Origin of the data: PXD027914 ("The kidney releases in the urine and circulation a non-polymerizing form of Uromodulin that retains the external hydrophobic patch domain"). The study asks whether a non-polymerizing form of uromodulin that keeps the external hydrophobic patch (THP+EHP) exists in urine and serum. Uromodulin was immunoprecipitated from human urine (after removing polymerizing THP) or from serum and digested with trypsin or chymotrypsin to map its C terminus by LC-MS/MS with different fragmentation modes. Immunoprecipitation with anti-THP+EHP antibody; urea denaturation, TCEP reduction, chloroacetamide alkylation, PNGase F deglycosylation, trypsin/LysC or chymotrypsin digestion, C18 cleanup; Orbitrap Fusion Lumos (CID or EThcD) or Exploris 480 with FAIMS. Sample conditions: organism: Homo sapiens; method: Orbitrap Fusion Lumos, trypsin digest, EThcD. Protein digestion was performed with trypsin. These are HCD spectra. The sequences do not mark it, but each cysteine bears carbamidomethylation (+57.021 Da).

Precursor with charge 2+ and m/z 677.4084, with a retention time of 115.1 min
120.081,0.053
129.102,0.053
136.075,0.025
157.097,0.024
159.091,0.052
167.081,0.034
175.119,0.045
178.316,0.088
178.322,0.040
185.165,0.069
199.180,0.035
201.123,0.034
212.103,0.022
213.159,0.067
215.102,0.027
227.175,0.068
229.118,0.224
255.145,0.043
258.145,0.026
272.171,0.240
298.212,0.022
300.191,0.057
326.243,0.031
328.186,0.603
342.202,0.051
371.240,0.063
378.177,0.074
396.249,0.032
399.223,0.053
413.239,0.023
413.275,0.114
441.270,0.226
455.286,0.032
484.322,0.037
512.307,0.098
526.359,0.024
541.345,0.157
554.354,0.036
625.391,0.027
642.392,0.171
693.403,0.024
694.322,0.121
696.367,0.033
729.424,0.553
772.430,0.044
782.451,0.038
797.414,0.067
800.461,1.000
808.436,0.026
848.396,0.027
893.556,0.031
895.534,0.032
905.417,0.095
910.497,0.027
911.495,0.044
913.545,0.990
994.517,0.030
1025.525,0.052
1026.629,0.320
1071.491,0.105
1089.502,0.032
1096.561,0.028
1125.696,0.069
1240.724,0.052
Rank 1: IDVILASTGLVPR
Est. probability: 0.99
Next best: none
Modified residues: none | Theoretical neutral mass: 1352.8028 Da | Precursor mass error: -0.4 ppm | Intensity explained: 78% | Backbone bonds with an ion: 12 of 12 | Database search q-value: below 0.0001 | Neutral mass: 1352.802 Da | Order not shown by the fragments: none
Identified fragments:
120.081,0.053 [?]
129.102,0.053 [?]
136.075,0.025 [?]
157.097,0.024 [?]
159.091,0.052 [?]
167.081,0.034 [?]
175.119,0.045 [y(1)]
178.316,0.088 [?]
178.322,0.040 [?]
185.165,0.069 [int(VI-CO)]
199.180,0.035 [int(IL-CO)]
201.123,0.034 [a(2)]
212.103,0.022 [?]
213.159,0.067 [int(VI)]
215.102,0.027 [int(DV)]
227.175,0.068 [int(IL)]
229.118,0.224 [b(2)]
255.145,0.043 [y(2)-NH3]
258.145,0.026 [?]
272.171,0.240 [y(2)]
298.212,0.022 [int(ILA)]
300.191,0.057 [a(3)]
326.243,0.031 [int(VIL)]
328.186,0.603 [b(3)]
342.202,0.051 [?]
371.240,0.063 [y(3)]
378.177,0.074 [?]
396.249,0.032 [?]
399.223,0.053 [?]
413.239,0.023 [?]
413.275,0.114 [a(4)]
441.270,0.226 [b(4)]
455.286,0.032 [?]
484.322,0.037 [y(4)]
512.307,0.098 [?]
526.359,0.024 [a(5)]
541.345,0.157 [y(5)]
554.354,0.036 [b(5)]
625.391,0.027 [b(6)]
642.392,0.171 [y(6)]
693.403,0.024 [?]
694.322,0.121 [?]
696.367,0.033 [?]
729.424,0.553 [y(7)]
772.430,0.044 [?]
782.451,0.038 [y(8)-H2O]
797.414,0.067 [?]
800.461,1.000 [y(8)]
808.436,0.026 [?]
848.396,0.027 [?]
893.556,0.031 [?]
895.534,0.032 [y(9)-H2O]
905.417,0.095 [?]
910.497,0.027 [?]
911.495,0.044 [?]
913.545,0.990 [y(9)]
994.517,0.030 [?]
1025.525,0.052 [?]
1026.629,0.320 [y(10)]
1071.491,0.105 [?]
1089.502,0.032 [?]
1096.561,0.028 [?]
1125.696,0.069 [y(11)]
1240.724,0.052 [y(12)]